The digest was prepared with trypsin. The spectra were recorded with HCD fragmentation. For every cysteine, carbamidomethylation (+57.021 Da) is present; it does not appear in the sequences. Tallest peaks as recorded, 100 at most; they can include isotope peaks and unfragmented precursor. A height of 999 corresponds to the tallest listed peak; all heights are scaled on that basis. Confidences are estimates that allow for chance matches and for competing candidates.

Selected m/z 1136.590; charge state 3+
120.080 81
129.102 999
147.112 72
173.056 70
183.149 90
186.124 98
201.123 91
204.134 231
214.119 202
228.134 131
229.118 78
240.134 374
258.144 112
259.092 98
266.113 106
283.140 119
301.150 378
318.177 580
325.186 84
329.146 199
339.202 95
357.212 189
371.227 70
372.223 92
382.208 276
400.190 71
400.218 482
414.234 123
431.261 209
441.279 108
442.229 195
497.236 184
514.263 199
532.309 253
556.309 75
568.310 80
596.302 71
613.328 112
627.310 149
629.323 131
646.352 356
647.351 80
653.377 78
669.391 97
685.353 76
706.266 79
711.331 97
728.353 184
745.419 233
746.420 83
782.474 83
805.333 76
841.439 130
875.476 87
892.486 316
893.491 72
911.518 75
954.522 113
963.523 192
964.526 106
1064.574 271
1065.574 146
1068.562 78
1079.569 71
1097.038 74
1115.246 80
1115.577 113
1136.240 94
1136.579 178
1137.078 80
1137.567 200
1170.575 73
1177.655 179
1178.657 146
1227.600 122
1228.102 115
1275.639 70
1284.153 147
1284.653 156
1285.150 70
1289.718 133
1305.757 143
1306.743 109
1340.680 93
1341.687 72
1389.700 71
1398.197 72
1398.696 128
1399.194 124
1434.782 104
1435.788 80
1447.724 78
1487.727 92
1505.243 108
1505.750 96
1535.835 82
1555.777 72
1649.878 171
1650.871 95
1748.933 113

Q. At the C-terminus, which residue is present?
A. K = lysine.

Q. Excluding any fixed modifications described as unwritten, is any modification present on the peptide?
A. Yes. Present: carbamylation on the N-terminus.

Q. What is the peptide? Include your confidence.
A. (carb)-EKVNVDIINFGEEEVNTEKLTAFVNTLNGK (99%)

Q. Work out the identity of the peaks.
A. 147.11 is y1, 204.13 is y2, 318.18 is y3, 431.26 is y4, 532.31 is y5, 646.35 is y6, 745.42 is y7, 892.49 is y8, 963.52 is y9, 1064.57 is y10, 1177.66 is y11, 1305.76 is y12, 653.38 is y12^2, 1434.78 is y13, 1535.84 is y14, 1649.88 is y15, 1748.93 is y16, 1097.04 is y20^2, 1170.58 is y21^2, 1227.60 is y22^2, 1284.15 is y23^2, 1340.68 is y24^2, 1398.20 is y25^2, 1447.72 is y26^2, 173.06 is b1, 301.15 is b2, 400.22 is b3, 514.26 is b4, 613.33 is b5, 728.35 is b6, 841.44 is b7, 954.52 is b8, 1068.56 is b9, 129.10 is y1-H2O, 186.12 is y2-H2O, 414.23 is y4-NH3, 258.14 is y5-NH3^2, 629.32 is y6-NH3, 1275.64 is y23-NH3^2, 1389.70 is y25-NH3^2, 283.14 is b2-H2O, 382.21 is b3-H2O, 497.24 is b4-NH3, 596.30 is b5-NH3, 711.33 is b6-NH3, 372.22 is a3, 1136.58 is p^3, 201.12 is int(DI-CO), 214.12 is int(VN), 228.13 is int(IN), 229.12 is int(DI), 259.09 is int(EE), 329.15 is int(NVD), 371.23 is int(EKL), 441.28 is int(KVNV), 442.23 is int(NVDI), 120.08 is imm F, 647.35 is y6 13C, 746.42 is y7 13C, 893.49 is y8 13C, 964.53 is y9 13C, 1065.57 is y10 13C, 1178.66 is y11 13C, 1228.10 is y22^2 13C, 1284.65 is y23^2 13C, 1285.15 is y23^2 13C2, 1398.70 is y25^2 13C, 1399.19 is y25^2 13C2, 1435.79 is y13 13C, 1650.87 is y15 13C

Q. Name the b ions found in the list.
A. b1, b2, b3, b4, b5, b6, b7, b8 and b9.